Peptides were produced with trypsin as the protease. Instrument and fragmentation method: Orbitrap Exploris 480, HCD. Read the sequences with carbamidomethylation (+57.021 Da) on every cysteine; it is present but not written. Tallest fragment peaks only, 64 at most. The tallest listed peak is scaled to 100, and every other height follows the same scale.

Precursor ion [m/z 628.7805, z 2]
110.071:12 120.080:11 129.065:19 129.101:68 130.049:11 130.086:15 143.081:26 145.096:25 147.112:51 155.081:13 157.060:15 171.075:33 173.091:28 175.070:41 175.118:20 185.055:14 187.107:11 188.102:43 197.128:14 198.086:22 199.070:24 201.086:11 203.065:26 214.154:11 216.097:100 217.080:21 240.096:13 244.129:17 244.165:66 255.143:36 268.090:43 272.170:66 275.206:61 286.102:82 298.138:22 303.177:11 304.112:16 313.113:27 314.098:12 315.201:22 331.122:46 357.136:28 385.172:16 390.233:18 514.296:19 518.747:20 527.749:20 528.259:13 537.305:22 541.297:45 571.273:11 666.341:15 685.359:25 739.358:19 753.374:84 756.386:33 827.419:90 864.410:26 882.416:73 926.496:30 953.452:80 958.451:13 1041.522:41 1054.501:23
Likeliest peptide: N[Deamidated]STAESEFDKK
Conf.: firm, 99%
PTMs: deamidation on N1
Error: -8.3 ppm
Bond coverage: 10 of 10
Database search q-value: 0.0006
Precursor neutral mass: 1255.546 Da
Residues the ladder does not order: none
Identified fragments: imm F (120.080), y1-H2O (129.101), y1-NH3 (130.086), y1 (147.112), a2 (175.070), b2-H2O (185.055), b2 (203.065), y2 (275.206), b3-H2O (286.102), b3 (304.112), b4-H2O (357.136), y3 (390.233), y9-H2O++ (518.747), y9++ (527.749), y4 (537.305), y10++ (571.273), y5 (666.341), y6 (753.374), y7-H2O (864.410), y7 (882.416), y8 (953.452), y9 (1054.501)